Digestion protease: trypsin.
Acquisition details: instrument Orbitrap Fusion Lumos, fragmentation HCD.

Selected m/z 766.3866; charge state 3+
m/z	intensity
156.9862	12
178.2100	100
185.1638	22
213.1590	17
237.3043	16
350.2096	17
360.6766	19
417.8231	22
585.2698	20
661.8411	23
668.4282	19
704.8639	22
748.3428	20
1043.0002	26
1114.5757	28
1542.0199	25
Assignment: IVVEAFDDPKVEGVTC[+57.0215]YLSR
Match confidence: low
Annotation:
156.9862	12	unknown
178.2100	100	unknown
185.1638	22	a2
213.1590	17	b2
237.3043	16	unknown
350.2096	17	unknown
360.6766	19	unknown
417.8231	22	unknown
585.2698	20	unknown
661.8411	23	unknown
668.4282	19	unknown
704.8639	22	y12++
748.3428	20	unknown
1043.0002	26	y18++
1114.5757	28	b10
1542.0199	25	unknown